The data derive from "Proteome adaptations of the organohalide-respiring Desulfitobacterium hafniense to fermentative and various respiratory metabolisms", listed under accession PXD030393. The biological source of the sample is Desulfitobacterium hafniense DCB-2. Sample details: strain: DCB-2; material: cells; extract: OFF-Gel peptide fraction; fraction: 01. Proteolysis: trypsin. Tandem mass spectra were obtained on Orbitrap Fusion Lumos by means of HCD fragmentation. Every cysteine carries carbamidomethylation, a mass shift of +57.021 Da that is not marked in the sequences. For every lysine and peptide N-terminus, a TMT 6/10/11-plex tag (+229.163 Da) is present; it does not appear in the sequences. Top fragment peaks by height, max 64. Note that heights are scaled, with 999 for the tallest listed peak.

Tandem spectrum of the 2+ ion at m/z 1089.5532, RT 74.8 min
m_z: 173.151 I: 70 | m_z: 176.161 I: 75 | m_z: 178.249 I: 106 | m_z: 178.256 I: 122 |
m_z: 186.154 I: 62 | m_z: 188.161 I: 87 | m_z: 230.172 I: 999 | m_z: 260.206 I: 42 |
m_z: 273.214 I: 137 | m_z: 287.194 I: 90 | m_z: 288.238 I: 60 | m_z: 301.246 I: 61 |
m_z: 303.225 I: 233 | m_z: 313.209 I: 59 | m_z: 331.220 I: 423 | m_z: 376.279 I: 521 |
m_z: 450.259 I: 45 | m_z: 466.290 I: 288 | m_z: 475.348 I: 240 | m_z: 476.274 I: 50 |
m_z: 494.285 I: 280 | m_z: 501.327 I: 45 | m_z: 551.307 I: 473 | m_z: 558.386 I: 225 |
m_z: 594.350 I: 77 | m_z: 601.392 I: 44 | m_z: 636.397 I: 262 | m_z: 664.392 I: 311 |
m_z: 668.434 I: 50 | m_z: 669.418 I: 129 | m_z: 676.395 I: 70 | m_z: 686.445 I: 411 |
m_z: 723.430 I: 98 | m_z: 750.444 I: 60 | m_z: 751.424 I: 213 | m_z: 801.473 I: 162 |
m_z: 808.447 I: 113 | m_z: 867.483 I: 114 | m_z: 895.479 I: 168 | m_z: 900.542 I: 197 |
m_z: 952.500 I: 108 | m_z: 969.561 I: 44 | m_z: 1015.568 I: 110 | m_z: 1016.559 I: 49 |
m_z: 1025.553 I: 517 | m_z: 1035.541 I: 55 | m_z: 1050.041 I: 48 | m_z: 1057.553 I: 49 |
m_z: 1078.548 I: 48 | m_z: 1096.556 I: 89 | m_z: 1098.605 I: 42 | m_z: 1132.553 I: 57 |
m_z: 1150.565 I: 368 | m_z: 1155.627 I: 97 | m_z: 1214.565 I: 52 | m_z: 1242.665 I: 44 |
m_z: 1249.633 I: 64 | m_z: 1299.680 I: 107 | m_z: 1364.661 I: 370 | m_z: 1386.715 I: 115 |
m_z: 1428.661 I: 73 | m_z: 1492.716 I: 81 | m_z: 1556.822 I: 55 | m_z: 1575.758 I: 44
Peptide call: TYGLSGSGM[Oxidation]DVDQM[Oxidation]VK [99%]
Monoisotopic mass: 2177.0750 Da
Precursor error: +7.7 ppm
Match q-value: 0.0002
Taxon: Desulfitobacterium hafniense
Order not shown by the fragments: M9-D10, V11-D12, Q13-M14
Interpreted peaks: 376.279 = y_1 | 475.348 = y_2 | 750.444 = y_4 | 331.220 = b_1 | 494.285 = b_2 | 551.307 = b_3 | 664.392 = b_4 | 751.424 = b_5 | 808.447 = b_6 | 895.479 = b_7 | 952.500 = b_8 | 1214.565 = b_10 | 1428.661 = b_12 | 558.386 = y_3-CH4SO | 686.445 = y_4-CH4SO | 801.473 = y_5-CH4SO | 900.542 = y_6-CH4SO | 1015.568 = y_7-CH4SO | 476.274 = b_2-H2O | 1035.541 = b_9-CH4SO | 1150.565 = b_10-CH4SO | 1249.633 = b_11-CH4SO | 1364.661 = b_12-CH4SO | 1492.716 = b_13-CH4SO | 303.225 = a_1 | 466.290 = a_2 | 636.397 = a_4 | 723.430 = a_5 | 867.483 = a_7 | 1057.553 = prec-CH4SO(2+) | 230.172 = whole tag